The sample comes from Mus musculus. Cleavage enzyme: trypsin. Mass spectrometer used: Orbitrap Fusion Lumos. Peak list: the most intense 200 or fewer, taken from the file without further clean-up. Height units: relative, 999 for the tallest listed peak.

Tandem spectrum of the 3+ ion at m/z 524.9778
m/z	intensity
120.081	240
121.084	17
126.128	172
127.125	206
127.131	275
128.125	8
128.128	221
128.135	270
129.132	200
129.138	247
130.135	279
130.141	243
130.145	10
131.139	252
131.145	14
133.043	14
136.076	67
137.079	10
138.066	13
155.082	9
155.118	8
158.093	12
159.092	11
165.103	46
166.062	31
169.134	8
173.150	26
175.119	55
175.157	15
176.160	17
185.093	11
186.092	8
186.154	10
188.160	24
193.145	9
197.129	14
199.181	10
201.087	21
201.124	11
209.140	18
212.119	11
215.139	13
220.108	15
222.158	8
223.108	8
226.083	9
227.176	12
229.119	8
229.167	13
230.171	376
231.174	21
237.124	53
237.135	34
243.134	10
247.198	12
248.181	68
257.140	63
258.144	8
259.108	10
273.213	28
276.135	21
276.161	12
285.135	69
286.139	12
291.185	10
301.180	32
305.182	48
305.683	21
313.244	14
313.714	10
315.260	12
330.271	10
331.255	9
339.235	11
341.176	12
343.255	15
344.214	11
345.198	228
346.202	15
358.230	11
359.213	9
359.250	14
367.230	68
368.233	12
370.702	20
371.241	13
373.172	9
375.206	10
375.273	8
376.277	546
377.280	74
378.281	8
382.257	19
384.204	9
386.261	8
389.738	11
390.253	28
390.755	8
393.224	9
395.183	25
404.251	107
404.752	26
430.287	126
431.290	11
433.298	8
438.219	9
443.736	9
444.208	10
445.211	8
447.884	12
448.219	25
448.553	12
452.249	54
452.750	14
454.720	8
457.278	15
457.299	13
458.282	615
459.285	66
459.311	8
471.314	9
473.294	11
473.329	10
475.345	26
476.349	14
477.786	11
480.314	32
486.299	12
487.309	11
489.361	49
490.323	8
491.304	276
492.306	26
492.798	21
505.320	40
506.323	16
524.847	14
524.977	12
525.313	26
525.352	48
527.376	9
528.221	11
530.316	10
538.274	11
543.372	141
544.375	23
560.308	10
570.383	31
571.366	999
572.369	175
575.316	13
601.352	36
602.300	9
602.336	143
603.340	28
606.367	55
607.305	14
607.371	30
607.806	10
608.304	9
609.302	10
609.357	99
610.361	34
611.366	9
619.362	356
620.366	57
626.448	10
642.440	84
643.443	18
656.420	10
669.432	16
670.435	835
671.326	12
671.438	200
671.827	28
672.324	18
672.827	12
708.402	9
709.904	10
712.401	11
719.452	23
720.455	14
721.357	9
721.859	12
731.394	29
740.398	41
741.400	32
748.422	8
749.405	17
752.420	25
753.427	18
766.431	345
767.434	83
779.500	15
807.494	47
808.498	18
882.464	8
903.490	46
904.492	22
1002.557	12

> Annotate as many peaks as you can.
120.081 -> immonium F, 121.084 -> immonium F+i, 126.128 -> reporter, 127.125 -> reporter, 127.131 -> reporter, 128.125 -> reporter, 128.128 -> reporter, 128.135 -> reporter, 129.132 -> reporter, 129.138 -> reporter, 130.135 -> reporter, 130.141 -> reporter, 130.145 -> reporter, 131.139 -> reporter, 131.145 -> reporter, 199.181 -> int. LI-CO, 209.140 -> int. VH-CO, 227.176 -> int. LI, 230.171 -> intact tag, 231.174 -> intact tag+i, 237.135 -> int. VH, 257.140 -> int. HF-CO, 258.144 -> int. HF-CO+i, 276.135 -> int. FQ, 285.135 -> int. HF, 286.139 -> int. HF+i, 301.180 -> y3-H2O^2, 345.198 -> b1, 346.202 -> b1+i, 359.250 -> y1-NH3, 375.206 -> y4-NH3^2, 376.277 -> y1, 377.280 -> y1+i, 378.281 -> y1+2i, 384.204 -> int. VHF, 404.251 -> b5^2, 404.752 -> b5^2+i, 430.287 -> a2, 431.290 -> a2+i, 443.736 -> y5-NH3^2, 452.249 -> y5^2, 452.750 -> y5^2+i, 458.282 -> b2, 459.285 -> b2+i, 473.294 -> y2-H2O, 477.786 -> b6^2, 491.304 -> y2, 492.306 -> y2+i, 524.977 -> precursor^3, 528.221 -> int. HFQD, 543.372 -> a3, 544.375 -> a3+i, 571.366 -> b3, 572.369 -> b3+i, 601.352 -> y3-H2O, 602.336 -> y3-NH3, 603.340 -> y3-NH3+i, 619.362 -> y3, 620.366 -> y3+i, 642.440 -> a4, 643.443 -> a4+i, 670.435 -> b4, 671.438 -> b4+i, 748.422 -> y4-H2O, 749.405 -> y4-NH3, 766.431 -> y4, 767.434 -> y4+i, 779.500 -> a5, 807.494 -> b5, 808.498 -> b5+i, 903.490 -> y5, 904.492 -> y5+i, 1002.557 -> y6

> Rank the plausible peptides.
(tmt)-DLIVHFQDK(tmt)
Chance of being right: 0.99

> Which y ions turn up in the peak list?
y1, y2, y3, y4, y5 and y6.

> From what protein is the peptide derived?
Vacuolar protein sorting-associated protein 8 homolog (Vps8, Q0P5W1), residues 636 to 644.